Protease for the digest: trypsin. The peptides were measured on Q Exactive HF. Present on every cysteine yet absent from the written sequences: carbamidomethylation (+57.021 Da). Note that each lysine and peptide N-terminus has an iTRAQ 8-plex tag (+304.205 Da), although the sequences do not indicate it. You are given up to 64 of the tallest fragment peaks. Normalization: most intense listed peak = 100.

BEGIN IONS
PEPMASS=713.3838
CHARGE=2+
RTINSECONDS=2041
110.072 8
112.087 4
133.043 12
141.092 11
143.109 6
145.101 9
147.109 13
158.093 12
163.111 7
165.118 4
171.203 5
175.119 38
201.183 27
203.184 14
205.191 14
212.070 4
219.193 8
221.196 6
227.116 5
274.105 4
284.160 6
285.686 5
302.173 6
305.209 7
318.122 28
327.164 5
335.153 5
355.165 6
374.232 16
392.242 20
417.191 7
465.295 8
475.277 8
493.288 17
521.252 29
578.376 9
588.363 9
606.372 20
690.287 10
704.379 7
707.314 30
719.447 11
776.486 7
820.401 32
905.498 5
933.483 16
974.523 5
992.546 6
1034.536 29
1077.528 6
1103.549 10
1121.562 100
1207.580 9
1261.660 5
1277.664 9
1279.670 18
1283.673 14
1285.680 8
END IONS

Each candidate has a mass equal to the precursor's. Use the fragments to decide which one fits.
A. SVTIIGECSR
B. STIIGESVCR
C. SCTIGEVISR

B (STIIGESVCR). The number of matched b and y ions is 3 for A, 13 for B and 4 for C.

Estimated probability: 99%
Peak labels: {"175.119": "y1 +R", "335.153": "y2 +C", "521.252": "y4 +SV", "707.314": "y6 +GE", "820.401": "y7 +I", "933.483": "y8 +I", "1034.536": "y9 +T", "392.242": "b1 +S", "493.288": "b2 +T", "606.372": "b3 +I", "719.447": "b4 +I", "776.486": "b5 +G", "992.546": "b7 +ES", "158.093": "y1-NH3", "318.122": "y2-NH3", "417.191": "y3-NH3", "690.287": "y6-NH3", "475.277": "b2-H2O", "588.363": "b3-H2O", "465.295": "a2", "578.376": "a3", "704.379": "p-H2O++", "274.105": "int(GES)", "112.087": "imm(R-NH3)", "133.043": "imm(C(cam))"}